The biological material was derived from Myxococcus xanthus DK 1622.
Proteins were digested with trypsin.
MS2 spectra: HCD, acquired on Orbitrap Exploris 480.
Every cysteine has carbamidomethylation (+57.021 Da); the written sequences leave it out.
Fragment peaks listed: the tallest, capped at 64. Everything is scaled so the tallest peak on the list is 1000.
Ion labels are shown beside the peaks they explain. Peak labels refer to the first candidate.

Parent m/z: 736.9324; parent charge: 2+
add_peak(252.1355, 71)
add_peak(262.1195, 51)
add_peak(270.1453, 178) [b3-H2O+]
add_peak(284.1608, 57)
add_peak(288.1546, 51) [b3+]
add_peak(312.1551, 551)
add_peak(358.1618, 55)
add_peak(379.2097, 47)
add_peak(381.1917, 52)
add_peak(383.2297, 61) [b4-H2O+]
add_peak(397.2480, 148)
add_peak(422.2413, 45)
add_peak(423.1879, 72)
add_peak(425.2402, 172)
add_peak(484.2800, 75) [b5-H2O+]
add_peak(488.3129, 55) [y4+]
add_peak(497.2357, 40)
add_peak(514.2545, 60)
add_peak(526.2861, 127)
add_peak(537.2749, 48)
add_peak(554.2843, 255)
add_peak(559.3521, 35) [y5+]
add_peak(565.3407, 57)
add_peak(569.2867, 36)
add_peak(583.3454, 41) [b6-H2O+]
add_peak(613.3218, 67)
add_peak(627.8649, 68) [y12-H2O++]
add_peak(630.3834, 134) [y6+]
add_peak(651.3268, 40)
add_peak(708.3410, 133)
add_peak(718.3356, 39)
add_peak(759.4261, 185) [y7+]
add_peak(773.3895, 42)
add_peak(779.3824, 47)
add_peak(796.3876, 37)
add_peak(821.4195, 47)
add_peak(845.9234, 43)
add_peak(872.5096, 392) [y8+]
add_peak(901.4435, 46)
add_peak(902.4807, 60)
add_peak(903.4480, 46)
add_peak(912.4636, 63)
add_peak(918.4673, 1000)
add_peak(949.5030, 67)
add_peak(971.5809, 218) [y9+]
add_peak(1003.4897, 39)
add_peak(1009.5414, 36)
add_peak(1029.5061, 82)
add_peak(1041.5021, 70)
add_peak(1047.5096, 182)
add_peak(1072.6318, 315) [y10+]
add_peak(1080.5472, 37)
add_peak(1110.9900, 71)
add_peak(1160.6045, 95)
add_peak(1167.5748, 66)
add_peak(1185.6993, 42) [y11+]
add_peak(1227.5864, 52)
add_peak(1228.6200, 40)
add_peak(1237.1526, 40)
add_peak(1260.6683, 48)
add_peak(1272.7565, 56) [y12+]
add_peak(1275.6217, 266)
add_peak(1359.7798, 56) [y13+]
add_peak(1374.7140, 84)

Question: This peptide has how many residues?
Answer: Residues: 14.

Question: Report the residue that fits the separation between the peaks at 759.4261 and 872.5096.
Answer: With a residue mass of 113.0841, leucine or isoleucine (L/I) matches the gap of 113.0835.

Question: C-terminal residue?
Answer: Lysine (K)

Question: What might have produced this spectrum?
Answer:
1) LSSLTVLEAAELVK	0.99

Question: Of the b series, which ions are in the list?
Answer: b3.